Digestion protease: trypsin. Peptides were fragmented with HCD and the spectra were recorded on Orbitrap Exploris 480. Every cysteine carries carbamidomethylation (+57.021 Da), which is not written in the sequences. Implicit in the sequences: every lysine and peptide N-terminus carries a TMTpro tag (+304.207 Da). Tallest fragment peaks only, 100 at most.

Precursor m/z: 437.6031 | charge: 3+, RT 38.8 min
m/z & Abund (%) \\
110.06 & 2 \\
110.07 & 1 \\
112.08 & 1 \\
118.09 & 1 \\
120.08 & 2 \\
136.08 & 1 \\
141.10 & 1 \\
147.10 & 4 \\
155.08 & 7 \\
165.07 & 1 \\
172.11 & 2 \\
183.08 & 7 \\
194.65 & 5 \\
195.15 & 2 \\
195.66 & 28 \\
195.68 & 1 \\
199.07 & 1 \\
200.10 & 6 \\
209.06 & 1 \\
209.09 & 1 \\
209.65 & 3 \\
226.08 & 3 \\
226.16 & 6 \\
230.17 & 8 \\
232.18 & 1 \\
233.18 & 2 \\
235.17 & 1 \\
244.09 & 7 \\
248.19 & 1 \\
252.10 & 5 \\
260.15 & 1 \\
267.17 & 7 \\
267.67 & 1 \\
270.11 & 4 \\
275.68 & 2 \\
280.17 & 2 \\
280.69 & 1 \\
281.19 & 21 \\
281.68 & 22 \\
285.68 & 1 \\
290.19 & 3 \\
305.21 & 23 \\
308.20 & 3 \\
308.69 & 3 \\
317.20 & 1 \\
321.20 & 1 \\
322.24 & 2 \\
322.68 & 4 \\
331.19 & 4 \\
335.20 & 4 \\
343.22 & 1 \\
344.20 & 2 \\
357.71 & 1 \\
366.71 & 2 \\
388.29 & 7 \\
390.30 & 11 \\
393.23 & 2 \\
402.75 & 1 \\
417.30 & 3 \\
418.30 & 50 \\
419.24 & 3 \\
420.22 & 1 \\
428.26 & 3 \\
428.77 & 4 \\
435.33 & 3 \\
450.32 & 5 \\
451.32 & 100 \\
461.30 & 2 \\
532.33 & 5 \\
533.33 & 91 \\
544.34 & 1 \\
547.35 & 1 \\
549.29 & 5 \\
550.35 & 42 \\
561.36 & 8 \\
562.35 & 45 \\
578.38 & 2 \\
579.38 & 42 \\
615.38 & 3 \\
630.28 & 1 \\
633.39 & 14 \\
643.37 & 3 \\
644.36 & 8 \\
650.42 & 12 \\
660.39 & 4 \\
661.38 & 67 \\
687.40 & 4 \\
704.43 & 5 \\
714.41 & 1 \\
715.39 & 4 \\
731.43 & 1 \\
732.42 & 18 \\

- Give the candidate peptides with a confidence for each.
  LGGQAEK (99%)

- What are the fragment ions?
  y1^2 (226.16), y2-H2O^2 (281.68), cleaved tag (305.21), y3-H2O^2 (317.20), a1 (390.30), b1 (418.30), y1 (451.32), b3 (532.33), y2-H2O (562.35), y3-H2O (633.39), b4-NH3 (643.37), b4 (660.39), b5-NH3 (714.41), b5 (731.43)

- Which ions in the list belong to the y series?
  y1.